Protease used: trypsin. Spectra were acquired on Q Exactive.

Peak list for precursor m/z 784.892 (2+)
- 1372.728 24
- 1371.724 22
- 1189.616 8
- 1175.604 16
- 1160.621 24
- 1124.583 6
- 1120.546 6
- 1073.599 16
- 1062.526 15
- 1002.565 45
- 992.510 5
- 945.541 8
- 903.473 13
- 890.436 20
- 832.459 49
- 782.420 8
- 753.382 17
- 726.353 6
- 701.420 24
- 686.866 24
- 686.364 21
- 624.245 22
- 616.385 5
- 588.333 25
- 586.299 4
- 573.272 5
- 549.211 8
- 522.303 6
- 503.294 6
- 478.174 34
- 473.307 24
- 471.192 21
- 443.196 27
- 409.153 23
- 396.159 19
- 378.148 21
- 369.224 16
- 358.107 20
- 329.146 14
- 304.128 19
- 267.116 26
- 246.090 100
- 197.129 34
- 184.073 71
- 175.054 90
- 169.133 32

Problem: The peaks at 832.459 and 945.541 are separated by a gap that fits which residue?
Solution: The match is leucine or isoleucine (L/I): gap 113.082, residue mass 113.084.

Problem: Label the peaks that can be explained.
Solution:
175.054: b1
246.090: b2
329.146: DNV internal
409.153: b3
473.307: y4
478.174: b4-H2O
549.211: b5-H2O
588.333: y5
624.245: b6
701.420: y6
832.459: y7
945.541: y8
1002.565: y9
1073.599: y10
1160.621: y11

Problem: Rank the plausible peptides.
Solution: [Carbamyl]-MAYSAGLMIDNVLK
Probability correct: 90%
Could also be: nothing close

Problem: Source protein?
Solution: Apolipoprotein B-100 (LOC123723740, A0A1S3M8S7), residues 770 to 783; it is shared, with other genes numbering 1.